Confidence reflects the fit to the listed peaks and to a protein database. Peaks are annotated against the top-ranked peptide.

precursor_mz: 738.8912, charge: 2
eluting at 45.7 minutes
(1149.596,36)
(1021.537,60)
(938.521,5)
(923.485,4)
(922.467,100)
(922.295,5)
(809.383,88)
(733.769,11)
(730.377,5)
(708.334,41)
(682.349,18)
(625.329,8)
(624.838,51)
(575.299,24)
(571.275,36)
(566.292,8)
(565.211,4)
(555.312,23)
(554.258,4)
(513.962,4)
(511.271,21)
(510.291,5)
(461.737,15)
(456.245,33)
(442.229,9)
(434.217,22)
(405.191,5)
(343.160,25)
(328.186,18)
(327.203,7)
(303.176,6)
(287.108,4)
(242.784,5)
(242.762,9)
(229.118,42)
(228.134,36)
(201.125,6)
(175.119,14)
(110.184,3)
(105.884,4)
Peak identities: 175.119 is y_1, 201.125 is a_2, 228.134 is int(VQ), 229.118 is b_2, 303.176 is y_2, 327.203 is int(VQV), 328.186 is b_3, 343.160 is int(DVQ), 405.191 is y_6^2+, 434.217 is y_3, 442.229 is int(DVQV), 456.245 is b_4, 461.737 is y_7^2+, 511.271 is y_8^2+, 555.312 is b_5, 566.292 is y_9-18^2+, 571.275 is y_4, 575.299 is y_9^2+, 624.838 is y_10^2+, 682.349 is y_11^2+, 708.334 is y_5, 730.377 is parent-17^2+, 809.383 is y_6, 922.467 is y_7, 1021.537 is y_8, 1149.596 is y_9
Plausible peptides:
- IDVQVITHHMQR - very high, 99%
PTMs: none; Theoretical neutral mass: 1475.7667 Da; Share of listed intensity explained: 91%; Protein match: Actin-related protein 3 (ACTR3, P61158); Location: 363-374

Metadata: The sample under study is from Homo sapiens. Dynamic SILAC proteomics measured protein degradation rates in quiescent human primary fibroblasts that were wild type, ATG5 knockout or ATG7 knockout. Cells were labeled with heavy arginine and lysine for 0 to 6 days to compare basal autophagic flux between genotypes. Experimental condition: strain: HCA2-hTert; material: primary fibroblasts; genotype: ATG7 knockout; treatment: heavy SILAC labeling (13C6 Arg, 13C6 Lys); time: 4 days of labeling; medium: SILAC MEM with 15% dialyzed FBS; setting: confluent quiescent culture. The technique used to fragment the peptides was HCD.